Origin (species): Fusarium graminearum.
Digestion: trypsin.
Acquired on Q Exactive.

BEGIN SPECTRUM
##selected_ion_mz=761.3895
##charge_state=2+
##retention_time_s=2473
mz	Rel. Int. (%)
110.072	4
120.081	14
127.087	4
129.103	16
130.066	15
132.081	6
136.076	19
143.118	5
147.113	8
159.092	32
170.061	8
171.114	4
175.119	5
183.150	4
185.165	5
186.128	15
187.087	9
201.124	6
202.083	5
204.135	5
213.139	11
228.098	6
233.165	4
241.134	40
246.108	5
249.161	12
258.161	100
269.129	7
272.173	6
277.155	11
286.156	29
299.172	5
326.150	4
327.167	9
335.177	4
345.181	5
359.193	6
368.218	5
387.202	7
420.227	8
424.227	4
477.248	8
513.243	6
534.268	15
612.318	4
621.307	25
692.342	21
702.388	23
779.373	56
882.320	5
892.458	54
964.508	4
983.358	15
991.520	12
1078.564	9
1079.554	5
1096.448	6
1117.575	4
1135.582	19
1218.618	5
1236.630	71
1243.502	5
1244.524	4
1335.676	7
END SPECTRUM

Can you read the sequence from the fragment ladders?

The precursor sits at m/z 761.3895 with charge 2+, so the neutral mass is 1520.764 Da.

y ions in order from the C-terminus, measured from water plus a proton (19.018):
y1 147.113: +128.095 = K
y3 420.227: +273.114 = a gap consistent with C(+57.02) + L/I, or S + W
y4 477.248: +57.021 = G
y5 534.268: +57.020 = G
y6 621.307: +87.039 = S
y7 692.342: +71.035 = A
y8 779.373: +87.031 = S
y9 892.458: +113.085 = L/I
y10 991.520: +99.062 = V
y11 1078.564: +87.044 = S
y12 1135.582: +57.018 = G
y13 1236.630: +101.048 = T
Remaining mass between the last y ion and MH+: 285.14 = a gap consistent with E + R, or V + W

From a start of one proton (1.007), the b ions read from the N-terminal end:
b2 286.156: +285.149 = a gap consistent with E + R, or V + W
b3 387.202: +101.046 = T

What the steps support is [285.149]TGSVLSASGG[273.114]K; they leave the rest open. Any L could be I.

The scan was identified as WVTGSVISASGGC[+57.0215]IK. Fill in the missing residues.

WV accounts for the 285.149 gap (calc. 285.148).
C[+57.0215]I accounts for the 273.114 gap (calc. 273.115).
Its calculated mass is 1520.766 Da, and the precursor gives 1520.764.

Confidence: 0.99
Peak identities:
mz,ion
129.103,y(1)-18
147.113,y(1)
159.092,imm W
201.124,int(VT)
202.083,int(SGG)
228.098,int(TGS-18)
246.108,int(TGS)
258.161,a(2)
286.156,b(2)
359.193,int(ISAS)
387.202,b(3)
420.227,y(3)
477.248,y(4)
513.243,b(5)-18
534.268,y(5)
612.318,b(6)-18
621.307,y(6)
692.342,y(7)
779.373,y(8)
892.458,y(9)
991.520,y(10)
1078.564,y(11)
1117.575,y(12)-18
1135.582,y(12)
1218.618,y(13)-18
1236.630,y(13)
1335.676,y(14)